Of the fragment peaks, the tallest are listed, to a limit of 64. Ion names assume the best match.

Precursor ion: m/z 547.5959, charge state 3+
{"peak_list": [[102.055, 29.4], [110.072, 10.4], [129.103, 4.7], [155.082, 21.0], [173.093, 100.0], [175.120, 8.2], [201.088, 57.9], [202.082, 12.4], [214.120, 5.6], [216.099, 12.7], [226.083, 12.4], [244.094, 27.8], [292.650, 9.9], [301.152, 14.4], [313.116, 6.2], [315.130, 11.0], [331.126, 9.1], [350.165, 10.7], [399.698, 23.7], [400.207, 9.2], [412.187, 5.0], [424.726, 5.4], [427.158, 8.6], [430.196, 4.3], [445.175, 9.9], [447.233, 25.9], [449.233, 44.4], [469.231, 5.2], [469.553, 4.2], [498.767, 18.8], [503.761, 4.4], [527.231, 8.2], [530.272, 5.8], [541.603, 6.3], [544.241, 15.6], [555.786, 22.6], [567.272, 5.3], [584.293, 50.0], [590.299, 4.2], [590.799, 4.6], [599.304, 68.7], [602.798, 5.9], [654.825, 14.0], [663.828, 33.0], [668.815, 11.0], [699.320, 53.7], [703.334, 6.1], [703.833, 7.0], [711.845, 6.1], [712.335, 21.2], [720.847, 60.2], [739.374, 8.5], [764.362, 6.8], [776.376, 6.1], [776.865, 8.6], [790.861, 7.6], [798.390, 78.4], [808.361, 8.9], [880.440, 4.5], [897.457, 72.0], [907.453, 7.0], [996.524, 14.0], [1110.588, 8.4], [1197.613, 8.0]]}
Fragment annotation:
175.120,y(1)+ +R
447.233,y(4)+ +GQS
584.293,y(5)+ +H
292.650,y(5)++
699.320,y(6)+ +D
350.165,y(6)++
798.390,y(7)+ +V
399.698,y(7)++
897.457,y(8)+ +V
449.233,y(8)++
996.524,y(9)+ +V
498.767,y(9)++
555.786,y(10)++ +N
1197.613,y(11)+ +S
599.304,y(11)++
663.828,y(12)++ +E
720.847,y(13)++ +N
201.088,b(2)+ +AE
315.130,b(3)+ +N
567.272,y(5)-NH3+
880.440,y(8)-NH3+
590.299,y(11)-H2O++
654.825,y(12)-H2O++
711.845,y(13)-H2O++
712.335,y(13)-NH3++
776.865,y(14)-NH3++
173.093,a(2)+
202.082,int(SN)
214.120,int(NV)
216.099,int(QS)
226.083,int(EN-H2O)
244.094,int(EN)
301.152,int(SNV)
313.116,int(NES-H2O)
331.126,int(NES)
430.196,int(ESNV)
102.055,imm. E
110.072,imm. H
590.799,y(11)-H2O++ 13C
Best hit: AENESNVVVDHGQSR
Probability: 0.99
Lower-ranked matches: none found
Share of listed intensity explained: 83%
Bonds covered: 11 of 14
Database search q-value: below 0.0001
Source protein: UPF0324 membrane protein DVU_0943 (DVU_0943, Q72DI6)
Position in protein: 2-16
Organism: Nitratidesulfovibrio vulgaris
Neutral mass: 1639.766 Da

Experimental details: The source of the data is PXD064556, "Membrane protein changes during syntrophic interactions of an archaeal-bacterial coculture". The study covers Nitratidesulfovibrio vulgaris str. Hildenborough and Methanococcus maripaludis S2. The sample: material: whole cells; medium: CCMA medium, anaerobic, 37 °C; time: stationary phase. Enzymatic digestion was performed using trypsin. The spectra come from Orbitrap Exploris 480, and fragmentation was by HCD.